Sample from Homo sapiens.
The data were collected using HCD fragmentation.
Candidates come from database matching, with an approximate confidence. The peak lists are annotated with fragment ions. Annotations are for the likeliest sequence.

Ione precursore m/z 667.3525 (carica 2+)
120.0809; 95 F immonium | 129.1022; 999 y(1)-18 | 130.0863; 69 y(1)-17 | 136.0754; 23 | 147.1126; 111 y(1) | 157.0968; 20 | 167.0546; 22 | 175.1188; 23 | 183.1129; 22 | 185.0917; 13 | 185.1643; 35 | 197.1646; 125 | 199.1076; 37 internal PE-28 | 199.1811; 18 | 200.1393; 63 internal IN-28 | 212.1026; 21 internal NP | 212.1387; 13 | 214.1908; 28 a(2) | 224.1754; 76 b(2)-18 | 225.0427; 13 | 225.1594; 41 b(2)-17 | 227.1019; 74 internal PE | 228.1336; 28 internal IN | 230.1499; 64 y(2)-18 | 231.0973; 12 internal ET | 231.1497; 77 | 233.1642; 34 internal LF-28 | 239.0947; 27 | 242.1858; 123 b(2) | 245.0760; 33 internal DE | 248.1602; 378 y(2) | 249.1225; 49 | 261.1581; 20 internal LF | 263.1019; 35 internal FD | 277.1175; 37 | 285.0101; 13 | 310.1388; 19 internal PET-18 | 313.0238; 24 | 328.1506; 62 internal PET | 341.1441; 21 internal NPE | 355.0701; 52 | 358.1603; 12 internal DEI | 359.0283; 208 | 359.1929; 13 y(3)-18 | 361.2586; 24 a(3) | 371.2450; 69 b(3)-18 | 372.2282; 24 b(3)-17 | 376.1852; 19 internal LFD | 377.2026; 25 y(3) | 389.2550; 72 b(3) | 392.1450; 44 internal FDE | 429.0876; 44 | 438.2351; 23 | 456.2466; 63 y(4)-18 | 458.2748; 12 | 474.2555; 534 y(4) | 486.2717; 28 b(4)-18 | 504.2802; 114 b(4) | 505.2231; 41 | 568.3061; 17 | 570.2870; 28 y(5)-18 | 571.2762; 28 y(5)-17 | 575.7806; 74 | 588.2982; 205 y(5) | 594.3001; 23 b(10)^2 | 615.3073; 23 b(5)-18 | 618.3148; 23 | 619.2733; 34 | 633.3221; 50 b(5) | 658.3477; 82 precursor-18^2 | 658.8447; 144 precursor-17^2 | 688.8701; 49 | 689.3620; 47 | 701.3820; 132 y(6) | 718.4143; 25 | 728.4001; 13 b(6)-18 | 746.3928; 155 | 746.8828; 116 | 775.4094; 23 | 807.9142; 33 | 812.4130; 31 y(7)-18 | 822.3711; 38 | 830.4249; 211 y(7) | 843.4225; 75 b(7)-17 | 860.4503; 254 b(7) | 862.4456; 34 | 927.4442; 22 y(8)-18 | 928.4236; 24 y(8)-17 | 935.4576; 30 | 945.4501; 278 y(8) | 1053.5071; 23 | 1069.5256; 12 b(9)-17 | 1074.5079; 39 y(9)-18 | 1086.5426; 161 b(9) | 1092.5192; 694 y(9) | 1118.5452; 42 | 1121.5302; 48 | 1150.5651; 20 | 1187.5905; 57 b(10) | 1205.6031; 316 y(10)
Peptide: KLFDEINPETK
ID confidence: 99%
Alternative assignments: none in contention
Molecular formula: C60H96N14O20
Protein: Protein Z-dependent protease inhibitor (SERPINA10, Q9UK55)
Location: 219-229
Organism: Homo sapiens
Neutral mass: 1332.690 Da